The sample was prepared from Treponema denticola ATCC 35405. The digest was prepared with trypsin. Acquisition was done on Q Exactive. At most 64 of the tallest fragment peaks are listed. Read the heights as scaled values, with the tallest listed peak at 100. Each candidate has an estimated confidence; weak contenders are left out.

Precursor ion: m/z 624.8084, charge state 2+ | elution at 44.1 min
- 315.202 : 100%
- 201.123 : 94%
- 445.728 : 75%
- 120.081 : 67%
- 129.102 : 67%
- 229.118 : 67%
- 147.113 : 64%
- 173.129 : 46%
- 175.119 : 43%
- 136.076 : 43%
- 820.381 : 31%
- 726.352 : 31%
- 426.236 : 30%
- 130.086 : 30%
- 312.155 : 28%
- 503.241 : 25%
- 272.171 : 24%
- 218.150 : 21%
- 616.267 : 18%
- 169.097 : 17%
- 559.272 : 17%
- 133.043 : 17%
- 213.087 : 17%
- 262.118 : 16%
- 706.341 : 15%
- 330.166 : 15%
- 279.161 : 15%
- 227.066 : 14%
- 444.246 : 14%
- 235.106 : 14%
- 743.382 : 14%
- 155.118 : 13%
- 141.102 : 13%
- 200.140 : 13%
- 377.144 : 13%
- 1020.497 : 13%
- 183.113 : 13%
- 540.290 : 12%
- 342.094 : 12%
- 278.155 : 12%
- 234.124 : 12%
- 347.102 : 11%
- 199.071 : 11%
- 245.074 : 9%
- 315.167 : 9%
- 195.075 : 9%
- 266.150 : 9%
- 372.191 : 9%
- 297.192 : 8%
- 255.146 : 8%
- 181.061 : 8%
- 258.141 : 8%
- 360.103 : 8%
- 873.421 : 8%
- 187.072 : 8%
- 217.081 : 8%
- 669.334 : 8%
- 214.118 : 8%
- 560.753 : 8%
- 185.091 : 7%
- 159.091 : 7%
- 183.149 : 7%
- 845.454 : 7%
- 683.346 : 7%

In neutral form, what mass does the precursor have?
Applying (m/z − 1.00728) × 2 yields 1247.602 Da.

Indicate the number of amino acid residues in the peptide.
Residues: 11.

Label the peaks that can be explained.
{"120.08": "immonium F", "129.10": "y_1-H2O", "130.09": "y_1-NH3", "141.10": "int(PA-CO)", "147.11": "y_1", "169.10": "int(PA)", "200.14": "y_2-H2O", "201.12": "a_2", "214.12": "int(VN)", "218.15": "y_2", "229.12": "b_2", "234.12": "int(NF-CO)", "262.12": "int(NF)", "297.19": "y_3-H2O", "312.16": "b_3-H2O", "315.17": "int(TVN)", "315.20": "y_3", "330.17": "b_3", "377.14": "int(NFD)", "426.24": "y_4-H2O", "444.25": "y_4", "559.27": "y_5", "706.34": "y_6", "820.38": "y_7", "1020.50": "y_9"}

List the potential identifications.
1) VETVNFDEPAK | 99%

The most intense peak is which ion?
Identity of m/z 315.202: y_3 - the last 3 residues (PAK), charge 1+.

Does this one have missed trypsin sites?
Missed cleavages: none.

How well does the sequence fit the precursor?
The calculated m/z equals 624.8090; accordingly, the error equals -0.9 ppm.